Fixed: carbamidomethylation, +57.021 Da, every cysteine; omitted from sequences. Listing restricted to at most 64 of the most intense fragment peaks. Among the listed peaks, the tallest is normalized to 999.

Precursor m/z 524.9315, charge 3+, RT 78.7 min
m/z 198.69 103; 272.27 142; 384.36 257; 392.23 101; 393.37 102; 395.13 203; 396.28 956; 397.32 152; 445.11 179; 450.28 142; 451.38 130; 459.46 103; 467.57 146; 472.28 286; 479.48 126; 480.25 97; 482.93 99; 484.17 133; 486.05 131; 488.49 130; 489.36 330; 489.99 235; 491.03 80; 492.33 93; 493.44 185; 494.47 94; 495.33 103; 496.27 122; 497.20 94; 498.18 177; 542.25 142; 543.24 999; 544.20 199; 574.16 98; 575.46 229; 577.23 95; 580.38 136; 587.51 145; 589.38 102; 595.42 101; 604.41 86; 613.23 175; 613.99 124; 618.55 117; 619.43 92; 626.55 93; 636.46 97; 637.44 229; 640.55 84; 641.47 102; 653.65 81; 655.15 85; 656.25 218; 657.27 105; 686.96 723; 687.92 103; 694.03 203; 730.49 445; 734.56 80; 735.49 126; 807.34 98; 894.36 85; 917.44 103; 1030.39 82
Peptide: LSK[+8.0142]PCCYIFPGGR[+10.0083], secure, 99%
PTMs: a heavy SILAC label on K3 and a heavy SILAC label on R13
Molecular formula: C57[13C]12H107N13[15N]6O18S2
Error: +1.2 ppm
Matched intensity: 39%
Bonds covered: 5 of 12
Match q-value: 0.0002
Residues whose order the peaks leave open: K3-Y7, P10-R13
What each peak is: 272.27 y5²⁺; 396.28 y4; 397.32 y4 13C; 459.46 b7²⁺; 543.24 y5; 544.20 y5 13C; 577.23 b5-NH3; 589.38 b9²⁺; 656.25 y6; 657.27 y6 13C; 686.96 y11²⁺; 730.49 y12²⁺; 917.44 b7; 1030.39 b8

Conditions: Taxonomy: Homo sapiens. Recorded for this sample: strain: RPE-1; material: cell lysate; extract: GFP nanotrap immunoprecipitation; silac channels: GFP (light), GFP-SNX3 (medium), GFP-SNX12 (heavy). The enzyme used for digestion was trypsin. Tandem mass spectra were obtained on LTQ Orbitrap Velos by means of CID fragmentation. Fragment masses are of low resolution, good to about 0.5 m/z.